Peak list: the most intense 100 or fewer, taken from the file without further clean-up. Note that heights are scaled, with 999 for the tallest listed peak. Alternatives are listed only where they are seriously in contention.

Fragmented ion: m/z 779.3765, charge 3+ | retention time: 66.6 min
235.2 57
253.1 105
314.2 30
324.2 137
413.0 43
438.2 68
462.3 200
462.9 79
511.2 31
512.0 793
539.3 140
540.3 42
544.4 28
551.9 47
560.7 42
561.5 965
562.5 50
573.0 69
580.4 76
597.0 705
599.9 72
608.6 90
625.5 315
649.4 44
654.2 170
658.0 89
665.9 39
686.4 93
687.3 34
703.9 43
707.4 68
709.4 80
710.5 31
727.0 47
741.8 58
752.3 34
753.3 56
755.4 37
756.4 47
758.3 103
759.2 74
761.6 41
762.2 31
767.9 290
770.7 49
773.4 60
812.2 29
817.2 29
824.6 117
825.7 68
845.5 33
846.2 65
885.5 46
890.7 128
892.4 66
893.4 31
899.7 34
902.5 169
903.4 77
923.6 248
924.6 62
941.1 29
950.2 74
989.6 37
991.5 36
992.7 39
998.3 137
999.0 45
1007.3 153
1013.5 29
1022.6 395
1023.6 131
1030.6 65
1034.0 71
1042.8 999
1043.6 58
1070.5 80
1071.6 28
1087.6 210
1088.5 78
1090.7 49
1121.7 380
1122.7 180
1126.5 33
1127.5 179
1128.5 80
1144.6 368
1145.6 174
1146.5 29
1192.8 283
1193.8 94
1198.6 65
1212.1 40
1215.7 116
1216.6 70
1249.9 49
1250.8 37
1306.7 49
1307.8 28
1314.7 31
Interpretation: (tmtpro)-AGEFDVVVAGGQESM(ox)TNAPH
Reliability: confident
Modified residues: a TMTpro tag on the N-terminus and oxidation on M15
Molecular formula: C93[13C]7H155N25[15N]2O35S
Precursor mass error: +0.1 ppm
Specificity: one end was not made by the enzyme
Assigned peaks:
| m/z | ion |
|---|---|
| 1042.8 | b18++ |
| 561.5 | b8++ |
| 512.0 | b7++ |
| 597.0 | b9++ |
| 1022.6 | b7 |
| 1121.7 | b8 |
| 1144.6 | y11 |
| 625.5 | b10++ |
| 1192.8 | b9 |
| 923.6 | b6 |
| 1087.6 | y10 |
| 1122.7 | b8 M+1 |
| 1127.5 | y11-NH3 |
| 1145.6 | y11 M+1 |
| 654.2 | b11++ |
| 902.5 | y8 |
| 1007.3 | b17++ |
| 539.3 | y5 |
| 998.3 | b17-H2O++ |
| 324.2 | y3 |
| 1023.6 | b7 M+1 |
| 890.7 | b15-H2O++ |
| 824.6 | b5 |
| 1215.7 | y12 |
| 253.1 | y2 |
| 1193.8 | b9 M+1 |
| 686.4 | y6 |
| 608.6 | y12++ |
| 658.0 | y13++ |
| 709.4 | b4 |
| 1128.5 | y11-NH3 M+1 |
| 1088.5 | y10 M+1 |
| 903.4 | y8 M+1 |
| 1216.6 | y12 M+1 |
| 573.0 | y11++ |
| 438.2 | y4 |
| 707.4 | y14++ |
| 825.7 | b5 M+1 |
| 1030.6 | y9 |
| 924.6 | b6 M+1 |
| 773.4 | y7 |
| 235.2 | y2-H2O |
| 1249.9 | b10 |
| 1306.7 | b11 |
| 756.4 | y7-NH3 |
| 540.3 | y5 M+1 |
| 1250.8 | b10 M+1 |
| 755.4 | y7-H2O |
| 687.3 | y6 M+1 |
| 710.5 | b4 M+1 |
| 1314.7 | y13 |
| 1013.5 | y9-NH3 |
| 1307.8 | b11 M+1 |

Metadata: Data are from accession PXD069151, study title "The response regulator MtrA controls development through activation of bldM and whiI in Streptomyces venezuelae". The sample was taken from Streptomyces venezuelae. Digestion of the proteins employed trypsin. Tandem mass spectra were obtained on Orbitrap Eclipse by means of CID fragmentation. Fragment masses are of low resolution, good to about 0.5 m/z.